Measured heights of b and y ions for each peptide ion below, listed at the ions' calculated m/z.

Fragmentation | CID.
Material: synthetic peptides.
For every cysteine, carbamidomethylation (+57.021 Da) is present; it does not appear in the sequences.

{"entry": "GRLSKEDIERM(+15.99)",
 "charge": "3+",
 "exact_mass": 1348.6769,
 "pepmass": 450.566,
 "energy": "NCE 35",
 "msms": [[214.130, 7, "b2"], [271.674, 3, "b5^2"], [336.195, 66, "b6^2"], [340.158, 7, "y5^2"], [393.709, 100, "b7^2"], [404.679, 3, "y6^2"], [414.246, 38, "b4"], [451.197, 7, "y3"], [514.772, 3, "b9^2"], [542.341, 62, "b5"], [564.281, 66, "y4"], [568.784, 14, "y9^2"], [592.823, 14, "b10^2"], [671.383, 7, "b6"], [679.308, 41, "y5"], [786.410, 7, "b7"], [808.351, 7, "y6"]]}

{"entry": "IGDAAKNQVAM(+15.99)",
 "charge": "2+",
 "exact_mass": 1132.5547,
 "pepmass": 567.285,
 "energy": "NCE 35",
 "msms": [[166.053, 11, "y1"], [171.113, 2, "b2"], [237.090, 43, "y2"], [278.658, 2, "b6^2"], [286.140, 13, "b3"], [336.159, 12, "y3"], [357.177, 12, "b4"], [389.200, 1, "y7^2"], [399.709, 8, "b8^2"], [424.718, 2, "y8^2"], [428.214, 25, "b5"], [449.243, 7, "b9^2"], [464.217, 6, "y4"], [482.232, 11, "y9^2"], [484.762, 27, "b10^2"], [510.743, 10, "y10^2"], [556.309, 16, "b6"], [578.260, 11, "y5"], [670.352, 8, "b7"], [706.355, 50, "y6"], [777.392, 41, "y7"], [798.410, 24, "b8"], [848.429, 13, "y8"], [897.479, 100, "b9"], [963.456, 7, "y9"], [968.516, 89, "b10"], [1020.478, 6, "y10"]]}

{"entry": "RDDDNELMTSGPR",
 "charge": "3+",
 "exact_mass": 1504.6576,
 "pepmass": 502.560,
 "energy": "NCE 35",
 "msms": [[175.119, 7, "y1"], [259.140, 14, "y5^2"], [272.135, 10, "b2"], [308.620, 3, "b5^2"], [324.660, 21, "y6^2"], [329.193, 72, "y3"], [373.141, 38, "b6^2"], [381.202, 24, "y7^2"], [387.162, 10, "b3"], [416.225, 55, "y4"], [429.683, 100, "b7^2"], [445.724, 14, "y8^2"], [495.203, 45, "b8^2"], [517.273, 83, "y5"], [545.727, 66, "b9^2"], [560.259, 7, "y10^2"], [589.243, 41, "b10^2"], [616.232, 10, "b5"], [617.772, 10, "y11^2"], [648.313, 76, "y6"], [666.280, 7, "b12^2"], [675.286, 3, "y12^2"], [745.275, 76, "b6"], [761.397, 17, "y7"], [858.359, 45, "b7"], [989.399, 7, "b8"]]}